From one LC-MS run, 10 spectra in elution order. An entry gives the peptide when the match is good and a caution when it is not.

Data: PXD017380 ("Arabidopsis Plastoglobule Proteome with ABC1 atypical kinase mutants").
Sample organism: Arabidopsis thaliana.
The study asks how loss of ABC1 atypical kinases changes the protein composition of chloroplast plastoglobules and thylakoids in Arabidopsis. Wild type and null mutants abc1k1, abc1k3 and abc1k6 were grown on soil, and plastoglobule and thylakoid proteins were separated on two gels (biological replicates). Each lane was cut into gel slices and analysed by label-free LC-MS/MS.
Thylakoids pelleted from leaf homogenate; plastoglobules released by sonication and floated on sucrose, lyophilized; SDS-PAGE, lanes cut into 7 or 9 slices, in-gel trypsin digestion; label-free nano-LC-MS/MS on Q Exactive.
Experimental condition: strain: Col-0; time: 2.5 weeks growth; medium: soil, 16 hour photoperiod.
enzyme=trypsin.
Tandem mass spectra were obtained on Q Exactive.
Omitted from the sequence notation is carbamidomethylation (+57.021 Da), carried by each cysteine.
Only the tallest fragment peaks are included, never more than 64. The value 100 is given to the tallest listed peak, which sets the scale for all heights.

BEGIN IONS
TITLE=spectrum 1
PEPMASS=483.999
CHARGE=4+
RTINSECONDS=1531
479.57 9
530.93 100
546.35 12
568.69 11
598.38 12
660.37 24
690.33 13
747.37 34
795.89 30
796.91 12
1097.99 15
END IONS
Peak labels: 660.37 y6 | 690.33 y12(2+) | 479.57 y13(3+) +G | 747.37 y14(2+) +G | 795.89 y15(2+) +P | 530.93 y15(3+)
Best candidate: VVGSPGGPHYGHQDLISGR
Posterior probability: 90%

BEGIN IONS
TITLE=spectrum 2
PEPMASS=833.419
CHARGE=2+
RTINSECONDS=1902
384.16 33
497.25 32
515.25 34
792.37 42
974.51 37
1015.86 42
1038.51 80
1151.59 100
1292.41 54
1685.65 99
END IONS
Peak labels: 792.37 y6 | 1038.51 y8 +FV | 1151.59 y9 +L | 515.25 b6 | 974.51 y8-64
Best candidate: AGGSEILFVQM(+15.99)QQNK
Posterior probability: 60%
Could also be: anything else (prob. 40%)

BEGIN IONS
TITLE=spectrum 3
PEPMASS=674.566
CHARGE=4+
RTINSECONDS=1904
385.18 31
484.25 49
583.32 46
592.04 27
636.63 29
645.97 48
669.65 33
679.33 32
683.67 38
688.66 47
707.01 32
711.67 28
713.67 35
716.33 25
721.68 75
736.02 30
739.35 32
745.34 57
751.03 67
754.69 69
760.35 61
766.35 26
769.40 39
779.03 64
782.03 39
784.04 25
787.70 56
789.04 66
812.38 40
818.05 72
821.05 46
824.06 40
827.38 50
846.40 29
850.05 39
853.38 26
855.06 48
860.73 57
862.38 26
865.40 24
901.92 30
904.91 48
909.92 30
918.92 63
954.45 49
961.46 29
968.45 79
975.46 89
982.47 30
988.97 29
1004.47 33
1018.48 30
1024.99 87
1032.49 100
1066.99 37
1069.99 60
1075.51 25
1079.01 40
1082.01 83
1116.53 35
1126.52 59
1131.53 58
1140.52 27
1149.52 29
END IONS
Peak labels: -
Best candidate: no confident match

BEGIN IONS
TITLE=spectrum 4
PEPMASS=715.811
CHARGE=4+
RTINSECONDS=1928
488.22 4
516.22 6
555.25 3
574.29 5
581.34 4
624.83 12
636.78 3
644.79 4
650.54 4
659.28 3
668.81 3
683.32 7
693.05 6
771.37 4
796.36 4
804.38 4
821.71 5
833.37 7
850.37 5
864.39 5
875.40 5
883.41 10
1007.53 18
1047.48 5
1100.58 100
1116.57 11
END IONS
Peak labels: -
Best candidate: unassigned

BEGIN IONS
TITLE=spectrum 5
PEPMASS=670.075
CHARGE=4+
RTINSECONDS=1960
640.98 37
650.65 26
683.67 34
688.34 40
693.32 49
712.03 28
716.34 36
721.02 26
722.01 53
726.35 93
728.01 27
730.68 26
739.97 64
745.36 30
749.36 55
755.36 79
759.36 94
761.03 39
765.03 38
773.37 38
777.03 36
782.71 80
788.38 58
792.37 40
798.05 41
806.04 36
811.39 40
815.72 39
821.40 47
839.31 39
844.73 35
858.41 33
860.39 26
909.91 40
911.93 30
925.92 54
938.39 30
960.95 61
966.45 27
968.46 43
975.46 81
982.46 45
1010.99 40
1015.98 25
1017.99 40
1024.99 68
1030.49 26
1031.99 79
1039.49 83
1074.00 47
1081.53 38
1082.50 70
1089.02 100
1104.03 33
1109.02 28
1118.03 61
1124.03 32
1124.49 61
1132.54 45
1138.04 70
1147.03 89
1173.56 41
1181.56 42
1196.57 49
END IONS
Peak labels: -
Best candidate: no peptide assigned

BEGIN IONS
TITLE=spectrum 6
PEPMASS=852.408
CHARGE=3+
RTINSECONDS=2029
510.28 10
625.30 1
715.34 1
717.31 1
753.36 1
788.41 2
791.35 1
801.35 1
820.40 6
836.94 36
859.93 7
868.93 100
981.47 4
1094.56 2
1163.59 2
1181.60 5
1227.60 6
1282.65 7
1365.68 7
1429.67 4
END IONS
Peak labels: 510.28 y4 | 625.30 y5 +D | 753.36 y6 +Q | 981.47 y8 +EV | 1094.56 y9 +L | 1181.60 y10 +S | 1282.65 y11 +T | 1429.67 y12 +M(+15.99) | 715.34 y12(2+) | 820.40 y14(2+) +PI | 868.93 y15(2+) +P | 1163.59 y10-18 | 1365.68 y12-64 | 788.41 y14-64(2+) | 836.94 y15-64(2+) | 859.93 y15-18(2+) | 801.35 b7-18
Best candidate: FEDQEGLPPIM(+15.99)TSLEVQDHPTR
Posterior probability: 90%

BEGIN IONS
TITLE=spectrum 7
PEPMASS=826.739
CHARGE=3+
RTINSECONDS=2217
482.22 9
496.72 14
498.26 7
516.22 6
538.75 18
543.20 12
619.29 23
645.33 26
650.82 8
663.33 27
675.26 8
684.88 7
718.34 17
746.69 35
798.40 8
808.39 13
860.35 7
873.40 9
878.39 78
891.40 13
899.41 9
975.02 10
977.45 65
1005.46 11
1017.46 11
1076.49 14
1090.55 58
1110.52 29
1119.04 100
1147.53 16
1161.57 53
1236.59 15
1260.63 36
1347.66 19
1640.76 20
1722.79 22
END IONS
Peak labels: 482.22 y4 | 619.29 y5 +H | 718.34 y6 +V | 878.39 y7 +C | 977.45 y8 +V | 1090.55 y9 +L | 1161.57 y10 +A | 1119.04 y20(2+) | 1722.79 y15-17 | 1110.52 y20-17(2+) | 498.26 internal-PGLTE
Best candidate: QLPGLTETYENAALVCVHYDGK
Posterior probability: 90%

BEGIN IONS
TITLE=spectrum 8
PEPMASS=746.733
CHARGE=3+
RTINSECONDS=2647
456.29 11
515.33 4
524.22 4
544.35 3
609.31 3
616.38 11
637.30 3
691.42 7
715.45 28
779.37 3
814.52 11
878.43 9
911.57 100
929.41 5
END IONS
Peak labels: 515.33 y4 | 616.38 y5 +T | 715.45 y6 +V | 814.52 y7 +V | 911.57 y8 +P | 456.29 y8(2+) | 524.22 b4 | 637.30 b5 +I | 929.41 b7 +YE | 609.31 a5
Best candidate: FFNDIYELEGVPVVTVQLR
Posterior probability: 90%

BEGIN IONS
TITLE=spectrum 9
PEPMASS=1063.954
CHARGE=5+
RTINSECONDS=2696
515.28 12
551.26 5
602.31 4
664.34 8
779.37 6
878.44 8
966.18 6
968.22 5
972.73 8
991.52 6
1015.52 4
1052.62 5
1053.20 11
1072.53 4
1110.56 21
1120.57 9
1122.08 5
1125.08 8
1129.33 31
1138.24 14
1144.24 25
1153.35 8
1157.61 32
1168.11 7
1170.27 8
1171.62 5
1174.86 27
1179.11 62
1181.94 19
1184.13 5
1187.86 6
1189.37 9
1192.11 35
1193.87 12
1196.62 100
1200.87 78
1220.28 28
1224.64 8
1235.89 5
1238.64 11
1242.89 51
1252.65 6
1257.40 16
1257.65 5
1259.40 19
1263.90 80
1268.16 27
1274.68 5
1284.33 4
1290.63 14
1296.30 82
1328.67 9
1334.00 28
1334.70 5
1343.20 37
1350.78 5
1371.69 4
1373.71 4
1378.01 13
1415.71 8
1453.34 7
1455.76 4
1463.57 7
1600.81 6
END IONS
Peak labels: -
Best candidate: no peptide assigned

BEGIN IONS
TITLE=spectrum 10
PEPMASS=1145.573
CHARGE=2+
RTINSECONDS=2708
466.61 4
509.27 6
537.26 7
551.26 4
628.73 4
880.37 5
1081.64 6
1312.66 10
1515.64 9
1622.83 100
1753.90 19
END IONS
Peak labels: 1312.66 y13 | 1622.83 y16 +PNV | 1753.90 y17 +M | 537.26 b6 | 509.27 a6
Best candidate: (-17.03)-QTGAPVMPNVFSGFNGVTASVAR
Posterior probability: 60%
Could also be: anything else (prob. 40%)